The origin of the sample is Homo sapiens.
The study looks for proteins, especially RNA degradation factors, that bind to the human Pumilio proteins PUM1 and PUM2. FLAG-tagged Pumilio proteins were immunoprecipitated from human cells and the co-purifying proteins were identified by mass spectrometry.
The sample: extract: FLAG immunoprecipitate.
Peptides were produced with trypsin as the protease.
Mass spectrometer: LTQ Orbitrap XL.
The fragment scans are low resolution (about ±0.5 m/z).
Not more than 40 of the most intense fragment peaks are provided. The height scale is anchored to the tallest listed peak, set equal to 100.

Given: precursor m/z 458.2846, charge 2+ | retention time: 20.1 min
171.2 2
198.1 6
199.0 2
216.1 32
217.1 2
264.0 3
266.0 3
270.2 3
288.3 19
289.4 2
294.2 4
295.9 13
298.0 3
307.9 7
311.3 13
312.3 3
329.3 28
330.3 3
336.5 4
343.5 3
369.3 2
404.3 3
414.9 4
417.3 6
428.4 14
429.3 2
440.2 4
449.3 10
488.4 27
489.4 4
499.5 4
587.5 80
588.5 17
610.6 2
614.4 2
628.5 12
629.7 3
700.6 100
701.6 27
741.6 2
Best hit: SKIVAEIR 99%
Error: -0.3 ppm
Backbone bonds with an ion: 7 of 7
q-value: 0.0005
Residues the ladder does not order: none
Annotation: 288.3 y(2) +IR; 417.3 y(3) +E; 488.4 y(4) +A; 587.5 y(5) +V; 294.2 y(5)^2; 700.6 y(6) +I; 414.9 y(7)^2 +K; 216.1 b(2) +SK; 329.3 b(3) +I; 428.4 b(4) +V; 499.5 b(5) +A; 628.5 b(6) +E; 741.6 b(7) +I; 270.2 y(2)-18; 311.3 b(3)-18; 449.3 precursor-18^2; 429.3 b(4) isotope; 489.4 y(4) isotope; 588.5 y(5) isotope; 629.7 b(6) isotope; 701.6 y(6) isotope